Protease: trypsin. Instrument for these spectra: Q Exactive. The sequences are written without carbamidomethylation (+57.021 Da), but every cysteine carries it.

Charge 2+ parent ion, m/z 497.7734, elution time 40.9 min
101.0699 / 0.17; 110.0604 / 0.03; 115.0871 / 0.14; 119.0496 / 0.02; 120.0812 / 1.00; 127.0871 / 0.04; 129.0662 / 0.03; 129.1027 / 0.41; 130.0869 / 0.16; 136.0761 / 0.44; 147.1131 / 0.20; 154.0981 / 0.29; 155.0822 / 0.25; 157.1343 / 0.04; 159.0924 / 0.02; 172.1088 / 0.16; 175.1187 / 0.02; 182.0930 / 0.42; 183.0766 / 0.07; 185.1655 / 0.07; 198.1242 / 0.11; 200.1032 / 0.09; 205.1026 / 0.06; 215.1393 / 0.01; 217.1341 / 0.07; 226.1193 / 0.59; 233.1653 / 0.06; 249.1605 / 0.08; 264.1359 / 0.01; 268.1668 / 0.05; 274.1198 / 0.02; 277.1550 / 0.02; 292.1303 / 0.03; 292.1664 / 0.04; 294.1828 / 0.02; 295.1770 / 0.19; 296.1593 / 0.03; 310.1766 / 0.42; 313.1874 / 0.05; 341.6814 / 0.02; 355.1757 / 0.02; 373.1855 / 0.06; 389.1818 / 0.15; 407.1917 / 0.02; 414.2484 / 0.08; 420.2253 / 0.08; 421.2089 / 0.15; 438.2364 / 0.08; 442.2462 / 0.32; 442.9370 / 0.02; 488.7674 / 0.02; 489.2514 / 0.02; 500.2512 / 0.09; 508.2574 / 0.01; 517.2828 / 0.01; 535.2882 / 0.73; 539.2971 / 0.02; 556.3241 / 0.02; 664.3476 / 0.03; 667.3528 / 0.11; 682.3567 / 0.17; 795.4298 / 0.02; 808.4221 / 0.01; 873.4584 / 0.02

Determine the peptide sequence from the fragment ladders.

The precursor, m/z 497.7734 with charge state 2+, has neutral mass 993.532 Da.

y ladder, read from the C-terminal end, beginning with water plus a proton (19.018):
y1 147.1131: +128.0953 = K
y2 310.1766: +163.0635 = Y
y3 438.2364: +128.0598 = Q
y4 535.2882: +97.0518 = P
y5 682.3567: +147.0685 = F
What is left from the last y ion to MH+: 312.18 = a gap consistent with R + R

b-ion ladder, read starting at the N-terminus, from a single proton (1.007):
b2 200.1032: +199.0959 = perhaps A + Q (order unknown)
b3 313.1874: +113.0842 = L/I

These steps get as far as [gap 199.0959]LFPQYK, leaving the gaps open. Each L may be isoleucine.

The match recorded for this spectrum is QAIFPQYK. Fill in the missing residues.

The gap of 199.0959 is QA, calculated 199.096.
Its calculated mass is 993.528 Da, and the precursor gives 993.532.

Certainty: 0.99
Assigned peaks: 147.1131 y1 | 310.1766 y2 | 438.2364 y3 | 535.2882 y4 | 682.3567 y5 | 341.6814 y5^2 | 200.1032 b2 | 313.1874 b3 | 129.1027 y1-18 | 130.0869 y1-17 | 292.1664 y2-18 | 420.2253 y3-18 | 421.2089 y3-17 | 182.0930 b2-18 | 183.0766 b2-17 | 295.1770 b3-18 | 296.1593 b3-17 | 442.2462 b4-18 | 539.2971 b5-18 | 667.3528 b6-18 | 101.0699 a1 | 172.1088 a2 | 488.7674 precursor-18^2 | 198.1242 int. PQ-28 | 226.1193 int. PQ | 264.1359 int. QY-28 | 292.1303 int. QY | 373.1855 int. FPQ | 389.1818 int. PQY | 120.0812 immonium F | 136.0761 immonium Y